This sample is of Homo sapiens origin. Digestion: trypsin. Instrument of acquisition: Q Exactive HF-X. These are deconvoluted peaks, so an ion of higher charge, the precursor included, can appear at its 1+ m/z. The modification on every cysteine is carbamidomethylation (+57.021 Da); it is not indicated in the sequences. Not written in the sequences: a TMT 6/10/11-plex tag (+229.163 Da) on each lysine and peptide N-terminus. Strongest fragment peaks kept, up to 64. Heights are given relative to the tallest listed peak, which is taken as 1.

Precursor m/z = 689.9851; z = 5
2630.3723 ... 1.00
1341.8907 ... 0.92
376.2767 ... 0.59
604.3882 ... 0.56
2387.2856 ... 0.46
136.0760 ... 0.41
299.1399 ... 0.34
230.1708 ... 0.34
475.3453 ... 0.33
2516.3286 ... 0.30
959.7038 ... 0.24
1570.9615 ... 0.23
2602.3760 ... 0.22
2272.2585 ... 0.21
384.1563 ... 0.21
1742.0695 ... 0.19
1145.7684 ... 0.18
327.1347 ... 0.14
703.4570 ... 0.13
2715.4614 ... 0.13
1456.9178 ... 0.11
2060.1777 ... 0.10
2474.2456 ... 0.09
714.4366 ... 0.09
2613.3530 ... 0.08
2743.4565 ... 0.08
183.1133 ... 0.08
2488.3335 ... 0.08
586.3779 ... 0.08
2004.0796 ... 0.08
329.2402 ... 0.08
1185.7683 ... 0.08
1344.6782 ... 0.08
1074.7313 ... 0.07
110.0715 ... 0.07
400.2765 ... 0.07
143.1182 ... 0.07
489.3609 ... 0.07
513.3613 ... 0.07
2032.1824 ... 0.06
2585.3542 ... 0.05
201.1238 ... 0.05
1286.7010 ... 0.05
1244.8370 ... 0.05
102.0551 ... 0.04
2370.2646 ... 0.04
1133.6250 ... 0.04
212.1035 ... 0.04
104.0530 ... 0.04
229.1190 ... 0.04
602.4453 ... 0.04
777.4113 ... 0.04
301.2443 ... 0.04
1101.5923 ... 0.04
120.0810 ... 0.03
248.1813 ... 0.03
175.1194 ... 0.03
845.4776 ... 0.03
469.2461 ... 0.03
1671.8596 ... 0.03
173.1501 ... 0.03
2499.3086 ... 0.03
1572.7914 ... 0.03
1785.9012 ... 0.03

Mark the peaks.
376.28: y1, 475.35: y2, 604.39: y3, 703.46: y4, 329.24: b1, 400.28: b2, 513.36: b3, 714.44: b5, 845.48: b6, 1286.70: b10, 2060.18: b14, 2272.26: b16, 2387.29: b17, 2516.33: b18, 2630.37: b19, 2743.46: b20, 586.38: y3-H2O, 2715.46: y19-NH3, 2370.26: b17-NH3, 2499.31: b18-NH3, 2613.35: b19-NH3, 301.24: a1, 2032.18: a14, 2488.33: a18, 2602.38: a19, 183.11: int. LS-H2O, 201.12: int. LS, 229.12: int. ID, 102.06: E immonium, 104.05: M immonium, 136.08: Y immonium, 230.17: whole tag

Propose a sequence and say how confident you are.
VALSNMNVIDRKPYPDDENLVEVK - high, 99%

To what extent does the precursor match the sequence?
m/z calculated: 689.9852. Resulting error: -0.1 ppm.

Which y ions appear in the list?
y1, y2, y3 and y4.

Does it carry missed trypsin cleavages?
No cut occurred after R11, so the count is 1.

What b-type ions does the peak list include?
b1, b2, b3, b5, b6, b10, b14, b16, b17, b18, b19 and b20.